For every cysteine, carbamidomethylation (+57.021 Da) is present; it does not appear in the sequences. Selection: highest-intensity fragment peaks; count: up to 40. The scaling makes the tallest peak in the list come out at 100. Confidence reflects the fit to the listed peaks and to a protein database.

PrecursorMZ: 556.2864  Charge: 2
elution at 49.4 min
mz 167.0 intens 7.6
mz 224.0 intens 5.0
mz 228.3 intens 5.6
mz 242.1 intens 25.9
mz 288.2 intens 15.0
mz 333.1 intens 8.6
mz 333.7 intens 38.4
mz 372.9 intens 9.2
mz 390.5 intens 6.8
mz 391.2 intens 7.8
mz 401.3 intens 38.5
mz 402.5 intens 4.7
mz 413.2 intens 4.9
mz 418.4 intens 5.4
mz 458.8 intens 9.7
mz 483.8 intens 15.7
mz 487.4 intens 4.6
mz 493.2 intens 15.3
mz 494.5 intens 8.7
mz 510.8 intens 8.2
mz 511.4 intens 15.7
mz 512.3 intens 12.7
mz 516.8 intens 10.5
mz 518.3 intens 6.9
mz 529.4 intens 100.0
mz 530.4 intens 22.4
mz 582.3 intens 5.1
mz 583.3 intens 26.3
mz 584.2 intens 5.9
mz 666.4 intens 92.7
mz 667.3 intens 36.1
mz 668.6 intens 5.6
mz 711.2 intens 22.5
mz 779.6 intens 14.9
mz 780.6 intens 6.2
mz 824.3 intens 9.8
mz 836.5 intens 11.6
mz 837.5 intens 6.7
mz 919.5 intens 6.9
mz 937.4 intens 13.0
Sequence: (+27.99)-SCGLHQLLR
Probability correct: 90%
Mods: formylation on the N-terminus
Molecular formula: C46H78N16O14S
Calculated monoisotopic mass: 1110.5604 Da
Precursor error: -1.9 ppm
Intensity explained: 72%
Precursor neutral mass: 1110.558 Da
Matched peaks:
288.2	y2
333.1	b3
333.7	y5²⁺
390.5	y6²⁺
401.3	y3
402.5	y3 isotope
529.4	y4
530.4	y4 isotope
583.3	b5
584.2	b5 isotope
666.4	y5
667.3	y5 isotope
711.2	b6
779.6	y6
780.6	y6 isotope
824.3	b7
836.5	y7
837.5	y7 isotope
919.5	b8-H2O
937.4	b8

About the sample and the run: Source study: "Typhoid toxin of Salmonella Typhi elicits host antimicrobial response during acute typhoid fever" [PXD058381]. Sampled organism(s): Homo sapiens. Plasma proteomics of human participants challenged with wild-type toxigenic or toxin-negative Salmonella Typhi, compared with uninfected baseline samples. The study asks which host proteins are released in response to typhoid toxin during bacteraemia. Sample conditions: material: blood plasma, immunodepleted of 14 abundant proteins. Proteolysis was carried out with trypsin. Instrument: LTQ Orbitrap Elite (fragmentation by CID). Low-resolution MS/MS; allow 0.5 m/z on fragment masses.